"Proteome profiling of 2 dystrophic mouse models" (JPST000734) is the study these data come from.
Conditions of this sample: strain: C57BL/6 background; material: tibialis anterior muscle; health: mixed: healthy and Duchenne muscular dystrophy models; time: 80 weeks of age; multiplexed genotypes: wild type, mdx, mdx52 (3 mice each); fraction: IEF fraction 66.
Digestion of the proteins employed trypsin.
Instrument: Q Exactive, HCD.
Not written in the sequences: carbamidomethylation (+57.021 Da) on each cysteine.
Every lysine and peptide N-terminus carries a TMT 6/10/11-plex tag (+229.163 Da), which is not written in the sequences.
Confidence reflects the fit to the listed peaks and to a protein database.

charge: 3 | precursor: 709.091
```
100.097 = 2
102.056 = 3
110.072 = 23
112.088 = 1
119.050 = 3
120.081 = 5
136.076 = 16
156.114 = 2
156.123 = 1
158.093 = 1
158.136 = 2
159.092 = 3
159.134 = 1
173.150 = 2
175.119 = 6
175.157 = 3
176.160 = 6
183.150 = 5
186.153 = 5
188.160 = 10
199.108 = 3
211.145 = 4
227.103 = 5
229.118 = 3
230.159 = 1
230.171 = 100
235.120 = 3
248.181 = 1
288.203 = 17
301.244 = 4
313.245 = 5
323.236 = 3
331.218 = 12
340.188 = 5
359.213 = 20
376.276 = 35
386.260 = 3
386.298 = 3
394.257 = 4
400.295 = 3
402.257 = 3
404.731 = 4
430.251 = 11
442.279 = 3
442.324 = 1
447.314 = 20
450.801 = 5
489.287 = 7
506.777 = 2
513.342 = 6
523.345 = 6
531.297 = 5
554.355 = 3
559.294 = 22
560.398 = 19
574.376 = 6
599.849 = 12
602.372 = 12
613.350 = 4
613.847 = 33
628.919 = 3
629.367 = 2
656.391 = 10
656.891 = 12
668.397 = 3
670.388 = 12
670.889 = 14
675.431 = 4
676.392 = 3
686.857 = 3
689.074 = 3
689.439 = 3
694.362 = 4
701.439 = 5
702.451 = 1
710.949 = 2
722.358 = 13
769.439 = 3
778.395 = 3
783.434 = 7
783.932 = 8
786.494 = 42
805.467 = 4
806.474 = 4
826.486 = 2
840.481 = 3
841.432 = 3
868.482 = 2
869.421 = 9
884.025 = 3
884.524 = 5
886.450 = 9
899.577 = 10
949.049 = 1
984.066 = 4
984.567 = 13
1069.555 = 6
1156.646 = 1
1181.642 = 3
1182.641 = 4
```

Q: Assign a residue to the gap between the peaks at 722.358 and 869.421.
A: A difference of 147.063 is observed; it matches phenylalanine (F), residue mass 147.068.

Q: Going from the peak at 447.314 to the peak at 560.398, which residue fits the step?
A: The step is 113.084; leucine or isoleucine (L/I) has residue mass 113.084 and matches it.

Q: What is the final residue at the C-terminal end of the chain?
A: K, lysine.

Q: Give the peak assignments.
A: 230.171 = whole tag, 786.494 = y5, 376.276 = y1, 613.847 = b6^2+, 559.294 = b3, 447.314 = y2, 359.213 = b1, 560.398 = y3, 136.076 = immonium Y, 670.889 = b7^2+ 13C, 722.358 = b4, 670.388 = b7^2+, 331.218 = a1, 430.251 = b2, 899.577 = y6, 869.421 = b5, 783.932 = b9^2+ 13C, 783.434 = b9^2+, 531.297 = a3, 120.081 = immonium F, 340.188 = int. LPE, 884.524 = y11^2+ 13C, 694.362 = a4, 402.257 = a2, 884.025 = y11^2+, 689.439 = y4, 841.432 = a5, 102.056 = immonium E, 668.397 = int. YFK, 628.919 = y7^2+, 702.451 = y8^2+

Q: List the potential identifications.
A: EAEYFKLPELAK
Probability: 99%